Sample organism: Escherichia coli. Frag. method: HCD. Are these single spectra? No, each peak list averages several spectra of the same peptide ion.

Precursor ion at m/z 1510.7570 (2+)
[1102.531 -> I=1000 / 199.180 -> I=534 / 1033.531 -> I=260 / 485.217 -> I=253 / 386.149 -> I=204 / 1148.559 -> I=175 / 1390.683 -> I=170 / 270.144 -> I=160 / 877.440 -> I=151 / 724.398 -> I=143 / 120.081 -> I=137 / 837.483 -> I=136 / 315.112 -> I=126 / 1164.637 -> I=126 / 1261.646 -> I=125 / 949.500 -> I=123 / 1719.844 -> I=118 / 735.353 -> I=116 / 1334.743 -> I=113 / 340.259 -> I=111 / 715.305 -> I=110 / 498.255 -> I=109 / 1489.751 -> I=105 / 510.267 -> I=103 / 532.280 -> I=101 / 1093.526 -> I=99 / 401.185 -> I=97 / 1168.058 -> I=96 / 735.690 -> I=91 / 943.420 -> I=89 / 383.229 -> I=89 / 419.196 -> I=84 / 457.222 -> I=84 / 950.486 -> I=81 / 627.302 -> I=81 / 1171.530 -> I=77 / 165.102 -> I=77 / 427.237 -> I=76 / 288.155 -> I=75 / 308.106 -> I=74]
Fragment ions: 498.255 -> y4 | 627.302 -> y5 +E | 877.440 -> y7 +LH | 1033.531 -> y9 +GV | 1148.559 -> y10 +D | 1261.646 -> y11 +I | 1390.683 -> y12 +E | 1489.751 -> y13 +V | 1719.844 -> y15 +TE | 1102.531 -> y20++ | 1093.526 -> y20-H2O++ | 270.144 -> LSS-H2O internal | 288.155 -> LSS internal | 315.112 -> PGC(cam) internal | 340.259 -> ILL internal | 386.149 -> PGC(cam)A internal | 457.222 -> VEID internal | 485.217 -> PGC(cam)AV internal
Plausible peptides: {"RILLSSM(ox)PGC(cam)AVTEVEIDGVLHEYSTK": 0.90}
PTMs: oxidation on M7 and carbamidomethylation on C10
Organism: Escherichia coli
Stretches of unproven order: R1-M7, P8-V12, T13-E14, G19-V20, L21-H22, Y24-K27